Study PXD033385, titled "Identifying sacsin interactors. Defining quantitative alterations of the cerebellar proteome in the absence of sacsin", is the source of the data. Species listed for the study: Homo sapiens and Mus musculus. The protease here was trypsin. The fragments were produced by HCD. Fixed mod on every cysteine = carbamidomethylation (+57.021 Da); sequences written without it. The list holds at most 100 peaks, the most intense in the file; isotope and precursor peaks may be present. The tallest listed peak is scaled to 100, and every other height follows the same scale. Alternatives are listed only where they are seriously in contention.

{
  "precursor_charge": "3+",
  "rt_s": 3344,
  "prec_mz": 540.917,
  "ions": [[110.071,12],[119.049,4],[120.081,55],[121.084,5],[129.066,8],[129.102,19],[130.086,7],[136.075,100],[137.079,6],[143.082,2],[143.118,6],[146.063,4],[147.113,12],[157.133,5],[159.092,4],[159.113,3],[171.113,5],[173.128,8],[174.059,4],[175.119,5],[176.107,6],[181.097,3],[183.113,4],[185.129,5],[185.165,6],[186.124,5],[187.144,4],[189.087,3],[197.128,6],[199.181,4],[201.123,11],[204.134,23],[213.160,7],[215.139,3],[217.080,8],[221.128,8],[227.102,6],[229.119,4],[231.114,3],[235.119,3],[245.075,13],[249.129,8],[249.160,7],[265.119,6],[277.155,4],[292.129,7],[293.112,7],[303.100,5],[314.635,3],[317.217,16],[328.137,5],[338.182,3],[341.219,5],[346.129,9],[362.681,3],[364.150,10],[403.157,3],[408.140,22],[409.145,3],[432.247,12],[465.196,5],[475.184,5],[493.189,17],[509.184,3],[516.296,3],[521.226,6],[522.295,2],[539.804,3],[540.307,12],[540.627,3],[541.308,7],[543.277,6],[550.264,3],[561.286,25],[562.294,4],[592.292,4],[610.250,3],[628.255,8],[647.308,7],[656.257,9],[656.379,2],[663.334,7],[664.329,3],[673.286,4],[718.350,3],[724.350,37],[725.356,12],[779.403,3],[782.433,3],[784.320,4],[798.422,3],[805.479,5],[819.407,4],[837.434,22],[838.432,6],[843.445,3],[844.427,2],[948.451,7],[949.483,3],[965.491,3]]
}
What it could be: {"FTDEYQLYEDIGK": "99%"}
Elemental formula: C74H105N15O26 | Monoisotopic mass: 1619.7355 Da | Cleavages seen: 10 of 12 | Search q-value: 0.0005 | Observed mass: 1619.729 Da
Peak labels:
120.081  imm F
121.084  imm F+i
129.102  y1-18
130.086  y1-17
136.075  imm Y
137.079  imm Y+i
143.118  int(IG-28)
147.113  y1
159.113  y3(2+)
171.113  int(IG)
186.124  y2-18
189.087  int(TD-28)
201.123  int(DI-28)
204.134  y2
217.080  int(TD)
221.128  a2
229.119  int(DI)
231.114  b2-18
245.075  int(DE)
249.160  int(LY-28)
265.119  int(EY-28)
277.155  int(LY)
292.129  int(YQ)
293.112  int(EY)
317.217  y3
362.681  y6(2+)
364.150  b3
408.140  int(DEY)
409.145  int(DEY)+i
432.247  y4
465.196  a4
475.184  b4-18
493.189  b4
509.184  int(TDEY)
521.226  int(LYED)
543.277  y5-18
561.286  y5
562.294  y5+i
656.257  b5
724.350  y6
725.356  y6+i
784.320  b6
837.434  y7
838.432  y7+i
965.491  y8